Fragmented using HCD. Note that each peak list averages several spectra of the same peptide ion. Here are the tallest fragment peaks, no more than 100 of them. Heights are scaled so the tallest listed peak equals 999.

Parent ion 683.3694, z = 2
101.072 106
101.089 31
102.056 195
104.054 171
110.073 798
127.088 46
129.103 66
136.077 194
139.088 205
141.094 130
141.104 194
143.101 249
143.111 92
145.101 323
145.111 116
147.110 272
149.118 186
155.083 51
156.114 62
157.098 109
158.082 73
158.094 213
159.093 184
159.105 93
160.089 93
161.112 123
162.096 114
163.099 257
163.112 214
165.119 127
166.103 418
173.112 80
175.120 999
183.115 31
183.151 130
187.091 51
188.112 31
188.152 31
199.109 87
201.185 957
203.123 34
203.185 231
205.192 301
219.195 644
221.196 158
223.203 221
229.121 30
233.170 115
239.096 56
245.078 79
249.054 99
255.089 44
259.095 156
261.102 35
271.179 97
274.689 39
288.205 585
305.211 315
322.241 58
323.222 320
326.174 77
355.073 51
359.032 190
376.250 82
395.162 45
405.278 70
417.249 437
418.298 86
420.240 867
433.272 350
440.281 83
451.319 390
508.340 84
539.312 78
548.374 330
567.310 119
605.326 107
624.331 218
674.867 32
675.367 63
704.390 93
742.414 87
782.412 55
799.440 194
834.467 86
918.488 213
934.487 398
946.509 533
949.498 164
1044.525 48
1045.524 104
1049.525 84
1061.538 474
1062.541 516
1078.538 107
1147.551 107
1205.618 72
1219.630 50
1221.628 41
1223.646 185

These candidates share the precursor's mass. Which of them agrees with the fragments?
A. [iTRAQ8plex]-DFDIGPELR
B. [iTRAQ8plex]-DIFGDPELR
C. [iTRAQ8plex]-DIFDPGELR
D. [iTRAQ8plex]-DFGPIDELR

The answer is D.

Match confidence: secure, 99%
Matched peaks:
102.056	imm(E)
158.094	y1-NH3
175.120	y1
271.179	y2-NH3
288.205	y2
305.211	intact tag
326.174	PID internal
417.249	y3
420.240	b1
539.312	a2
567.310	b2
624.331	b3
674.867	precursor-NH3²⁺
742.414	y6
782.412	y7-NH3
799.440	y7
834.467	b5
946.509	y8
949.498	b6
1078.538	b7